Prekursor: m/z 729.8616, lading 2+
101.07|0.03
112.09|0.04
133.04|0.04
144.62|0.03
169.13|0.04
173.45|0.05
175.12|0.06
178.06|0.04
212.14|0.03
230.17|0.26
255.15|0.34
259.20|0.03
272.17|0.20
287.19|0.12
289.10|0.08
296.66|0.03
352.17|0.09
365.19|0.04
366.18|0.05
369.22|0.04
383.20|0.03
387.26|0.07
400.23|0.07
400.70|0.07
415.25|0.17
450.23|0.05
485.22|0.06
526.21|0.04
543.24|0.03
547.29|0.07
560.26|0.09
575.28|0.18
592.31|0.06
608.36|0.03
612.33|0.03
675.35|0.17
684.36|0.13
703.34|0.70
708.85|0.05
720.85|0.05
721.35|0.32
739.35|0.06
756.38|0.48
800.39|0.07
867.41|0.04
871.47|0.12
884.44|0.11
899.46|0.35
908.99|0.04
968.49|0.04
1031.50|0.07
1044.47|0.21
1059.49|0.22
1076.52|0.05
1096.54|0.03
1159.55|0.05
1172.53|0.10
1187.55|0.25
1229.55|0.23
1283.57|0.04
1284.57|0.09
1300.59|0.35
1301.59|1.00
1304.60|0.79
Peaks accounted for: y1 +R at 175.12, y2 +P at 272.17, y3 +Q at 400.23, y4 +C[Carbamidomethyl] at 560.26, y6 +PV at 756.38, y7 +Q at 884.44, y8 +C[Carbamidomethyl] at 1044.47, y9 +Q at 1172.53, b1 +[TMT6plex]-G at 287.19, b2 +Q at 415.25, b3 +C[Carbamidomethyl] at 575.28, b4 +Q at 703.34, b5 +P at 800.39, b6 +V at 899.46, b7 +C[Carbamidomethyl] at 1059.49, b8 +Q at 1187.55, y2-NH3 at 255.15, y3-NH3 at 383.20, y4-NH3 at 543.24, y6-NH3 at 739.35, y7-NH3 at 867.41, a1 at 259.20, a2 at 387.26, a3 at 547.29, a4 at 675.35, a6 at 871.47, a7 at 1031.50, a8 at 1159.55, precursor-H2O(2+) at 720.85, precursor-NH3(2+) at 721.35, int. QC[Carbamidomethyl] at 289.10, int. C[Carbamidomethyl]QPV at 485.22, Imm-Q at 101.07, Imm-R-NH3 at 112.09, Imm-C(cam) at 133.04, whole tag at 230.17
Rank 1: [TMT6plex]-GQC[Carbamidomethyl]QPVC[Carbamidomethyl]QPR (confidence 0.99)
Elemental formula: C56[13C]4H100N19[15N]O18S2 | Precursor mass error: +1.1 ppm | Share of listed intensity explained: 60% | Bonds covered: 9 of 9 | Taxon: Homo sapiens | Specificity: one end was not made by the enzyme

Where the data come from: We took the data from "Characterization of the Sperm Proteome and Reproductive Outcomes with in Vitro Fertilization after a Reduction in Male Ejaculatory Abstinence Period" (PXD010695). Sample origin: Homo sapiens. Sample details: material: sperm from semen; clinical group: normal. The peptides result from digestion with trypsin. Peptides were fragmented with HCD and the spectra were recorded on Orbitrap Fusion.